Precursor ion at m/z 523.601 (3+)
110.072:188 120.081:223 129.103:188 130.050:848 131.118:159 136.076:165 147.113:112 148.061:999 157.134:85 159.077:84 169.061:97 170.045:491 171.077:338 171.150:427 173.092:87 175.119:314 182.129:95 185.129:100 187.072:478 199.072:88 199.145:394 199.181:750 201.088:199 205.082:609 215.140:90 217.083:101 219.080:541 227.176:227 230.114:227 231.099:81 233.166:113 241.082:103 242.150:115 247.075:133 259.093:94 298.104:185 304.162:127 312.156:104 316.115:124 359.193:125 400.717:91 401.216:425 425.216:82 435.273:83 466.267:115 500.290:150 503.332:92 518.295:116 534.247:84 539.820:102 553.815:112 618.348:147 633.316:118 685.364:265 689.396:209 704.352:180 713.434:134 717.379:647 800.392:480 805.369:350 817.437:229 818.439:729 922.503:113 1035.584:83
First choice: VVVHKETELAEEGE (confidence 99%)
Modified residues: none | Chemical formula: C67H109N17O26 | Theoretical neutral mass: 1567.7730 Da | Bonds covered: 7 of 13 | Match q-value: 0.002 | Protein: Band 4.1-like protein 2 (Epb41l2, O70318) | Protein positions: 974-987 | Peptide ends: one end was not made by the enzyme
Peaks accounted for: 110.072 -> H immonium; 130.050 -> y1-H2O; 148.061 -> y1; 171.150 -> a2; 187.072 -> y2-H2O; 199.145 -> b2; 205.082 -> y2; 316.115 -> y3-H2O; 359.193 -> internal KET; 435.273 -> b4; 518.295 -> b9^2; 553.815 -> b10^2; 922.503 -> b8; 1035.584 -> b9

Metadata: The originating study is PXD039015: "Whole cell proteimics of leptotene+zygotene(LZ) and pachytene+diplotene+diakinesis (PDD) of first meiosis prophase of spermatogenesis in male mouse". The sample material stems from Mus musculus. The peptides come from proteins digested with trypsin. Spectra from Q Exactive Plus, fragmentation method HCD.